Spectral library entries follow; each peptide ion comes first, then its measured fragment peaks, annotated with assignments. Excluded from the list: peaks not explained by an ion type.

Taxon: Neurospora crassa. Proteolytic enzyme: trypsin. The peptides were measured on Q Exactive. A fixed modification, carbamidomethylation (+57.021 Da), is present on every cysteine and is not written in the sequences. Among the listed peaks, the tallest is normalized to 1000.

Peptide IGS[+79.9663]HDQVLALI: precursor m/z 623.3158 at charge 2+
101.072 / 33 = Q immonium | 110.072 / 379 = H immonium | 132.102 / 536 = y1+ | 171.114 / 33 = b2+ | 245.187 / 776 = y2+ |
343.162 / 29 = DQV internal | 359.632 / 99 = b6++ | 360.179 / 115 = b7-H3PO4++ | 377.191 / 40 = b4-H3PO4+ | 409.165 / 143 = b7++ |
412.255 / 32 = QVLA internal | 492.222 / 168 = b5-H3PO4+ | 590.196 / 91 = b5+ | 620.278 / 466 = b6-H3PO4+ | 718.254 / 184 = b6+ |
719.350 / 1000 = b7-H3PO4+ | 817.323 / 414 = b7+ | 832.436 / 367 = b8-H3PO4+ | 903.469 / 618 = b9-H3PO4+ | 930.407 / 46 = b8+ |
1001.445 / 103 = b9+ | 1016.555 / 30 = b10-H3PO4+
Certainty: high

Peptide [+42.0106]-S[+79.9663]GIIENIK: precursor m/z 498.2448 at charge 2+
102.056 / 74 = E immonium | 129.103 / 487 = y1-H2O+ | 130.087 / 151 = y1-NH3+ | 147.113 / 236 = y1+ | 169.061 / 1000 = b2-H3PO4+ |
242.186 / 18 = y2-H2O+ | 260.197 / 110 = y2+ | 282.145 / 169 = b3-H3PO4+ | 339.167 / 36 = IEN-H2O internal | 357.176 / 299 = IEN internal |
374.241 / 153 = y3+ | 395.231 / 37 = b4-H3PO4+ | 470.263 / 44 = IIEN internal | 485.274 / 83 = y4-H2O+ | 503.284 / 167 = y4+ |
524.272 / 34 = b5-H3PO4+ | 616.367 / 335 = y5+ | 729.449 / 37 = y6+
Certainty: high

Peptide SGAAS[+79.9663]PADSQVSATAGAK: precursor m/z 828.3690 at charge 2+
101.072 / 178 = Q immonium | 129.103 / 776 = y1-H2O+ | 130.087 / 334 = y1-NH3+ | 145.061 / 607 = b2+ | 147.113 / 511 = y1+ |
198.087 / 154 = b3-H2O+ | 216.098 / 986 = b3+ | 218.150 / 230 = y2+ | 275.172 / 615 = y3+ | 284.124 / 275 = PAD internal |
346.209 / 605 = y4+ | 356.157 / 297 = b5-H3PO4+ | 447.258 / 569 = y5+ | 453.208 / 298 = b6-H3PO4+ | 518.297 / 282 = y6+ |
524.245 / 280 = b7-H3PO4+ | 605.328 / 1000 = y7+ | 636.322 / 286 = y14-H3PO4++ | 639.276 / 219 = b8-H3PO4+ | 671.834 / 370 = y15-H3PO4++ |
704.399 / 579 = y8+ | 779.379 / 158 = p-H3PO4++ | 832.456 / 258 = y9+ | 919.486 / 654 = y10+ | 1034.514 / 703 = y11+ |
1105.551 / 408 = y12+ | 1202.606 / 282 = y13+
Certainty: high